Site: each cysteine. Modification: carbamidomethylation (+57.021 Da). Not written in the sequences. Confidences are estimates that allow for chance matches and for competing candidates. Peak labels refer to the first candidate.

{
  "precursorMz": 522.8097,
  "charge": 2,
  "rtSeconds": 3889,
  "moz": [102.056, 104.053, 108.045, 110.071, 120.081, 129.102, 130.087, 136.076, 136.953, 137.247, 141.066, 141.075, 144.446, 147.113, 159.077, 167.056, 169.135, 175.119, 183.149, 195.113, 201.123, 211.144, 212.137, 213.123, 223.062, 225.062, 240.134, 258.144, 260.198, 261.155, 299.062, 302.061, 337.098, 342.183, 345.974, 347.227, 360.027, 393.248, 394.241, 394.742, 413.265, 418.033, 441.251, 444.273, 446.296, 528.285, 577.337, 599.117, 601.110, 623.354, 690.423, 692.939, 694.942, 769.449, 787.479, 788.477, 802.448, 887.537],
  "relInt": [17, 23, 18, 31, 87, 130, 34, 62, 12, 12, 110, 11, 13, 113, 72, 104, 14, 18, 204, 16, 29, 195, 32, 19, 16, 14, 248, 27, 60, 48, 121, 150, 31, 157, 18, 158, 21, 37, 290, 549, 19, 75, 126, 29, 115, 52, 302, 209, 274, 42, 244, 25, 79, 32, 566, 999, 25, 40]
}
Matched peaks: 787.479 [y7] | 577.337 [y5] | 394.241 [y7^2+] | 240.134 [b3-18] | 690.423 [y6] | 347.227 [y3] | 342.183 [PLM internal] | 129.102 [y1-18] | 441.251 [VPLM internal] | 446.296 [y4] | 147.113 [y1] | 141.066 [b2-18] | 159.077 [b2] | 260.198 [y2] | 528.285 [PLMVS internal] | 130.087 [y1-17] | 258.144 [b3] | 104.053 [immonium M]
Sequence: GTVPLMVSLK, near certain, 99%
Modified residues: none
Formula: C47H85N11O13S
Precursor error: -0.1 ppm
Cleavages seen: 8 of 9
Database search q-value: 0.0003
Source protein: Dynein-1, subspecies f (Dhc98D, Q9VAV5)
Species: Drosophila melanogaster
Observed mass: 1043.605 Da

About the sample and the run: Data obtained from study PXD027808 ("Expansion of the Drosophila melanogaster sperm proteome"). organism=Drosophila melanogaster. Conditions of this sample: strain: w1118; material: sperm from seminal vesicles; time: 7 days old; medium: cornmeal medium. Enzyme: trypsin. Which instrument? Q Exactive.